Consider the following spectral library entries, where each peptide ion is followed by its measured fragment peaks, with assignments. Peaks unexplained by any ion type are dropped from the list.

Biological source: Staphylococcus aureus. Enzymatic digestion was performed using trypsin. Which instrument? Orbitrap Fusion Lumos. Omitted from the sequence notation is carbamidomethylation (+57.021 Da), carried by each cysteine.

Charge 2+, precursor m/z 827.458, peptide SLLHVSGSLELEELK
110.072:335 imm(H)
130.086:65 y1-NH3
147.113:139 y1
173.129:856 a2
201.124:301 b2
260.198:179 y2
371.230:83 y3-H2O
389.243:72 y3
423.273:184 a4
451.267:339 b4
512.282:63 b10^2+
518.287:102 y4
522.344:91 a5
550.339:273 b5
631.372:124 y5
1017.553:377 y9
1023.552:457 b10
1104.585:1000 y10
1203.654:932 y11
1340.712:854 y12
1394.724:236 b13
Confidence: 0.99

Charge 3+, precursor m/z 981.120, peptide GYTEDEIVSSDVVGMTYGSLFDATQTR
120.080:62 imm(F)
136.075:190 imm(Y)
175.118:74 y1
185.164:46 internal-IV-CO
193.096:60 a2
213.159:43 internal-IV
237.122:57 internal-YT-CO
245.077:54 internal-ED
265.118:48 internal-YT
276.165:59 y2
304.128:34 b3-H2O
322.139:49 b3
346.125:46 internal-TED
358.159:35 internal-DEI
389.167:70 internal-VSSD
404.224:82 y3
505.271:113 y4
548.200:51 b5-H2O
576.310:365 y5
677.238:44 b6-H2O
691.337:264 y6
695.245:54 b6
790.327:85 b7-H2O
808.336:91 b7
838.405:783 y7
907.411:177 b8
951.489:250 y8
1038.522:349 y9
1077.541:69 y10-H2O
1078.523:58 y10-NH3
1095.542:1000 y10
1196.497:73 b11
1258.605:550 y11
1295.573:61 b12
1341.641:55 y12-H2O
1359.656:413 y12
1490.696:74 y13
1529.703:90 y14-H2O
1547.717:421 y14
1646.776:67 y15
Confidence: 0.99

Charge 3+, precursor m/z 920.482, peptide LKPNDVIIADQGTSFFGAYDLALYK
120.080:208 imm(F)
129.102:309 y1-H2O
130.086:32 y1-NH3
136.075:116 imm(Y)
147.113:53 y1
205.096:32 internal-FG
242.186:74 b2
244.093:41 internal-DQ
310.176:148 y2
327.130:199 internal-PND
423.258:123 y3
426.198:219 internal-PNDV
494.299:116 y4
539.281:235 internal-PNDVI
607.379:115 y5
652.364:155 internal-PNDVII
667.379:92 b6
722.405:113 y6
780.457:210 b7
885.472:127 y7
893.546:165 b8
956.509:124 y8
964.579:66 b9
1013.528:1000 y9
1079.610:158 b10
1160.598:851 y10
1307.665:269 y11
1394.694:204 y12
Confidence: 0.99